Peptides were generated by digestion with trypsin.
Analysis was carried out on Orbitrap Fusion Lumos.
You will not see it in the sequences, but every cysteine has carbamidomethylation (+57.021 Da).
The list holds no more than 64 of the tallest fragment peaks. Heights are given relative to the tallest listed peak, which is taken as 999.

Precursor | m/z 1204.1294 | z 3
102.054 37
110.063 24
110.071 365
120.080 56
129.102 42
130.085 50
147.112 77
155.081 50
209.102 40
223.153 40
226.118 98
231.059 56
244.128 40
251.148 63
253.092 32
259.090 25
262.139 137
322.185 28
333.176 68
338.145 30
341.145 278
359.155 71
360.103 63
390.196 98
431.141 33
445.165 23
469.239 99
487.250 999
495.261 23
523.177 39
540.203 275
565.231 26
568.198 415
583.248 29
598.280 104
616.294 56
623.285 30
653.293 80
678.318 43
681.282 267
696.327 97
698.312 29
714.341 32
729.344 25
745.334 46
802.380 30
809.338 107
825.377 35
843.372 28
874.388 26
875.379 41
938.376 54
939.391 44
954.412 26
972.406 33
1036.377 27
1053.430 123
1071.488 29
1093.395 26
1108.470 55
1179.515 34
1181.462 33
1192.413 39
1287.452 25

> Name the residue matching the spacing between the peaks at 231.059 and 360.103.
They sit 129.044 apart, and that matches glutamate (E) (residue mass 129.043).

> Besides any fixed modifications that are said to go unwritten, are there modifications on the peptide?
No modifications to list.

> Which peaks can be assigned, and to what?
102.054 [imm E] | 110.071 [imm H] | 120.080 [imm F] | 129.102 [y_1-H2O] | 130.085 [y_1-NH3] | 147.112 [y_1] | 155.081 [int PG] | 209.102 [int AH] | 223.153 [int HL-CO] | 226.118 [int PGA] | 231.059 [b_2] | 244.128 [y_5++] | 251.148 [int HL] | 253.092 [int HD] | 259.090 [int EE] | 262.139 [y_2] | 322.185 [int AHL] | 333.176 [y_3] | 338.145 [int EAH] | 341.145 [b_6++] | 360.103 [b_3] | 390.196 [y_4] | 431.141 [b_4] | 445.165 [int CFH] | 469.239 [y_5-H2O] | 487.250 [y_5] | 540.203 [a_5] | 568.198 [b_5] | 598.280 [y_6-H2O] | 616.294 [y_6] | 681.282 [b_6] | 745.334 [y_7] | 809.338 [b_7] | 874.388 [y_8] | 938.376 [b_8] | 1036.377 [b_9-NH3] | 1108.470 [y_10] | 1179.515 [y_11] | 1181.462 [b_10]

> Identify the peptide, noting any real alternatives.
DDEAHLQEDQGEEECFHDCSASFEEEPGADK - 0.99